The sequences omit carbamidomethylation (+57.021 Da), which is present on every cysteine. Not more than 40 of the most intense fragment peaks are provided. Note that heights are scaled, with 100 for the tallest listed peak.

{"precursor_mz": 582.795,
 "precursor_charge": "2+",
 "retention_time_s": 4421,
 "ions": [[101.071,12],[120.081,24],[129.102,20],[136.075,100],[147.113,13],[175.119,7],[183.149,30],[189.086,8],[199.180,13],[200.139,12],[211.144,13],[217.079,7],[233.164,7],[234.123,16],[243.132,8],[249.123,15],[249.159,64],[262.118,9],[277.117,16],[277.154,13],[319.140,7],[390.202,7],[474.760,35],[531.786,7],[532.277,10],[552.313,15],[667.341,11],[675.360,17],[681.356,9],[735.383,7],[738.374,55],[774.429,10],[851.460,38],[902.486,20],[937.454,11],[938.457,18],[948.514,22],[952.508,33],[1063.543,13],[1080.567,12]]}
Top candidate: TDPIADYLTR
ID confidence: firm, 99%
Lower-ranked matches: none
Mods: none | Molecular formula: C51H81N13O18 | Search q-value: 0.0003 | Measured neutral mass: 1163.575 Da | Order taken from the database: Y7-T9
Peak assignments: [(136.08, "immonium Y"), (249.16, "YL-CO internal"), (738.37, "y6"), (851.46, "y7"), (474.76, "y8^2+"), (183.15, "PI-CO internal"), (948.51, "y8"), (552.31, "y4"), (277.15, "YL internal"), (211.14, "PI internal"), (1063.54, "y9"), (667.34, "y5"), (532.28, "y9^2+"), (189.09, "a2"), (175.12, "y1"), (217.08, "b2")]
Likely co-fragmented peptide: NFGAVGIGLCR, charge 2, m/z 582.30; its peaks: b2 262.12, b3 319.14, y6 675.36, y7 774.43, y9 902.49

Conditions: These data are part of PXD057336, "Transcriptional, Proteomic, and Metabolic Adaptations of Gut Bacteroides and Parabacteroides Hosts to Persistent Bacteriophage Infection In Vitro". Proteolytic enzyme: trypsin. Spectra were recorded on Orbitrap Exploris 480 using HCD fragmentation.